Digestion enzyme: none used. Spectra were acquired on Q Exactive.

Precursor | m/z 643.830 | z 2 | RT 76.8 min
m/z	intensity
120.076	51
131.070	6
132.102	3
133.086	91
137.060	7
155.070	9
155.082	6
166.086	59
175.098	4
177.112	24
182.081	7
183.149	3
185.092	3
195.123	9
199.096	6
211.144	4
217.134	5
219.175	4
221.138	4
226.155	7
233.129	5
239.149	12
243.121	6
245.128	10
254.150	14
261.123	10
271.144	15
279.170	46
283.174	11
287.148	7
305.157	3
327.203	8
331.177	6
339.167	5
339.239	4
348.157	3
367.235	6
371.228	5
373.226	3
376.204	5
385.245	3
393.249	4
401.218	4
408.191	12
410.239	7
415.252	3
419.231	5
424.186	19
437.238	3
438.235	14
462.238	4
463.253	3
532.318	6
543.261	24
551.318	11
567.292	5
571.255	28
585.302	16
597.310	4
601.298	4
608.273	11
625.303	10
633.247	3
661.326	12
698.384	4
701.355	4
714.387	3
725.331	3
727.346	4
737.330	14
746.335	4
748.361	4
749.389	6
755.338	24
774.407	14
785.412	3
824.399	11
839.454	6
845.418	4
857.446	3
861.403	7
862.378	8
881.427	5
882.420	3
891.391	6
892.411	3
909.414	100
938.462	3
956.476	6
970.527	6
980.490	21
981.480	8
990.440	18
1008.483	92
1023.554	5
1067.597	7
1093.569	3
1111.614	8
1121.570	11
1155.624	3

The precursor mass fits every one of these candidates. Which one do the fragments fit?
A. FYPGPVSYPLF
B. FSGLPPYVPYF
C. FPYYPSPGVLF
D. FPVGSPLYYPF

C
Matched b and y ions by option: 7 for A, 2 for B, 10 for C and 6 for D.

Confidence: 0.99
Identified fragments: 166.086 (y1), 217.134 (a2), 245.128 (b2), 254.150 (internal PGV), 279.170 (y2), 339.167 (internal PSPG), 348.157 (internal YPS), 367.235 (internal PGVL), 408.191 (b3), 424.186 (internal PYY), 438.235 (internal PSPGV), 532.318 (y5), 543.261 (a4), 551.318 (internal PSPGVL), 571.255 (b4), 608.273 (internal PYYPS), 698.384 (y7-H2O), 727.346 (a6), 737.330 (b6-H2O), 755.338 (b6), 909.414 (b8), 980.490 (a9), 1008.483 (b9), 1093.569 (a10), 1121.570 (b10)